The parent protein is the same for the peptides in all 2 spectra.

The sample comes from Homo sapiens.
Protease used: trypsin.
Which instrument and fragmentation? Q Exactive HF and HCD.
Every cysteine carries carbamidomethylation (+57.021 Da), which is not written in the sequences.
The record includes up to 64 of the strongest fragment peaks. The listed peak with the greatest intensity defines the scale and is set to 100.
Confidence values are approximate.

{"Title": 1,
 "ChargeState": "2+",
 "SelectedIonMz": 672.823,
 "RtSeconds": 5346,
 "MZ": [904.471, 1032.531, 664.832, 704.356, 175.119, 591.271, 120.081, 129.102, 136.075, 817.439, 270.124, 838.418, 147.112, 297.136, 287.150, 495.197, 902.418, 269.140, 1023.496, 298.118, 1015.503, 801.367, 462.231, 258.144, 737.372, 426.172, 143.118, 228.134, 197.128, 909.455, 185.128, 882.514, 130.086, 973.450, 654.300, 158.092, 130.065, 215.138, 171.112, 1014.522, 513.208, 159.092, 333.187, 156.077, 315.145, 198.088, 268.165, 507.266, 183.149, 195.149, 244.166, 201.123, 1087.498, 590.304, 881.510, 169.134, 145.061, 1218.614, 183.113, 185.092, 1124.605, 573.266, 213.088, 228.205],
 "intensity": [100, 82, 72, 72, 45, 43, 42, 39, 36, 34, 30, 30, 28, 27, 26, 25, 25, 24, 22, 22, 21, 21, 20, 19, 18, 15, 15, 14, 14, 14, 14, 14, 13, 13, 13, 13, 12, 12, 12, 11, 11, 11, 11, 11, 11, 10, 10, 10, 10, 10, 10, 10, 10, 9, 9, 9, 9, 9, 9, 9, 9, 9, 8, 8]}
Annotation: 175.119 is y1+; 120.081 is immonium F; 838.418 is y7-CH4SO+; 902.418 is y7+; 1023.496 is y9-CH4SO+; 801.367 is y6+; 258.144 is b3+; 737.372 is y6-CH4SO+; 909.455 is y8-CH4SO+; 973.450 is y8+; 654.300 is y5+; 158.092 is y1-NH3+; 507.266 is y4+; 1087.498 is y9+; 590.304 is y5-CH4SO+; 145.061 is b2+
Hits:
1) SGLNATFM[+15.9949]AFNR - 99%

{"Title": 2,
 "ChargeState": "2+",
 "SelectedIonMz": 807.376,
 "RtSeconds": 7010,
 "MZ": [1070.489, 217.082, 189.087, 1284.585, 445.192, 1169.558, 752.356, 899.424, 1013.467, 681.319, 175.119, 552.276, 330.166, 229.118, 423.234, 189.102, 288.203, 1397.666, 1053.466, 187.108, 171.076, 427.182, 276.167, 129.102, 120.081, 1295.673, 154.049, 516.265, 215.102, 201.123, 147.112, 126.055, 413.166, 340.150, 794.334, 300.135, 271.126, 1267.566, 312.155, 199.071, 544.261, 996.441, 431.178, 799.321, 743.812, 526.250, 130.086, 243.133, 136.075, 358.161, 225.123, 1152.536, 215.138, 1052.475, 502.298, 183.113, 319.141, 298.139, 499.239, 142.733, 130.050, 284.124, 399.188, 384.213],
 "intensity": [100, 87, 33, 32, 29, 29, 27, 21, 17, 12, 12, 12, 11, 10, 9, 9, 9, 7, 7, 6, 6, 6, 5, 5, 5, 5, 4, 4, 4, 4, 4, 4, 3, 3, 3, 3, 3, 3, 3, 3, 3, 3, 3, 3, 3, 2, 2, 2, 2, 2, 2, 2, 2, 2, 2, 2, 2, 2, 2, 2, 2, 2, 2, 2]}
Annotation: 1070.489 is y9+; 217.082 is b2+; 189.087 is a2+; 1284.585 is y11+; 445.192 is b4+; 1169.558 is y10+; 752.356 is y6+; 899.424 is y7+; 1013.467 is y8+; 681.319 is y5+; 175.119 is y1+; 552.276 is y4+; 330.166 is b3+; 229.118 is int. LD; 423.234 is y3+; 1397.666 is y12+; 1053.466 is y9-NH3+; 187.108 is int. DV-CO; 427.182 is b4-H2O+; 276.167 is y2+; 120.081 is immonium F; 516.265 is a5+; 215.102 is int. DV; 201.123 is int. LD-CO; 340.150 is int. ELD-H2O; 1267.566 is y11-NH3+; 312.155 is b3-H2O+; 199.071 is b2-H2O+; 544.261 is b5+; 996.441 is y8-NH3+; 526.250 is b5-H2O+; 243.133 is int. EL; 358.161 is int. ELD; 225.123 is int. EL-H2O; 1152.536 is y10-NH3+; 215.138 is int. EL-CO; 1052.475 is y9-H2O+; 319.141 is int. GNF
Hits:
1) SELDVGNFAEEFTR - 99%

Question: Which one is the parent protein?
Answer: Ribosomal protein S6 kinase alpha-4 (RPS6KA4, O75676).

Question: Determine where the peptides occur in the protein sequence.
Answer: SELDVGNFAEEFTR (324-337), SGLNATFMAFNR (700-711).

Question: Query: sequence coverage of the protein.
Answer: They cover 3% of the protein, 26 of its 772 residues.